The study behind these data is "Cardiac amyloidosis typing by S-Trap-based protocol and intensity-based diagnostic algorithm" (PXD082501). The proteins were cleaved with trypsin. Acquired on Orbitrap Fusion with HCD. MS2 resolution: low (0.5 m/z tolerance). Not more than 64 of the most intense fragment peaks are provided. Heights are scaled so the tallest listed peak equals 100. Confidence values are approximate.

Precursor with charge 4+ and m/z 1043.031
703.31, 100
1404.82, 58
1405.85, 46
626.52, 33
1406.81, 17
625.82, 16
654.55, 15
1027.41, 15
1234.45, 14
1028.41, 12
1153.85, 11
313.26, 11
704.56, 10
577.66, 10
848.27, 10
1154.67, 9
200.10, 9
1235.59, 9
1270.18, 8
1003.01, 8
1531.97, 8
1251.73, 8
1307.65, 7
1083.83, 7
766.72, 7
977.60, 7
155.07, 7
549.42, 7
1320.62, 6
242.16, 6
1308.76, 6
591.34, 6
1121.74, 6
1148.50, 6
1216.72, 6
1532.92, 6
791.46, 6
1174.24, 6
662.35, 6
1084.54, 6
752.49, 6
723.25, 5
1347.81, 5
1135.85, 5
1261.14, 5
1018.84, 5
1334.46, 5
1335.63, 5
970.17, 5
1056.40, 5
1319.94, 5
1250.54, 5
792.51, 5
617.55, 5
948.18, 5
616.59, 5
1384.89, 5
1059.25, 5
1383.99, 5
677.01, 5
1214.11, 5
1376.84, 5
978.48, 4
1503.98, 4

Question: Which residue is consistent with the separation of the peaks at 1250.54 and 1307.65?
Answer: The spacing comes out at 57.11. That corresponds to glycine (G), residue mass 57.02.

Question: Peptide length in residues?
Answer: Residues: 39.

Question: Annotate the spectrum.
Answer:
  242.16 b2
  313.26 b3
  549.42 b5
  577.66 y11++
  591.34 y5
  625.82 y19+++ or y12++
  654.55 y13++
  703.31 y14++
  752.49 y15++
  766.72 b14++
  791.46 b7
  848.27 b15++ or b8
  977.60 b9
  978.48 b9 isotope
  1027.41 b18++
  1083.83 b19++
  1153.85 y11
  1154.67 y11 isotope
  1174.24 y23++
  1216.72 b11-H2O
  1234.45 b22++
  1250.54 y12
  1307.65 y13
  1308.76 y13 isotope
  1347.81 b12
  1404.82 y14
  1405.85 y14 isotope
  1531.97 b14

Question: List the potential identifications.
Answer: LQAVHLEGEKEIAIYQDDLEGDAQVPGPPTGVHASEISR
Confidence in the match: 0.99

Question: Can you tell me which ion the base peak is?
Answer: The ion y14++ gives the peak at m/z 703.31; it corresponds to the last 14 residues (PGPPTGVHASEISR), charge 2+.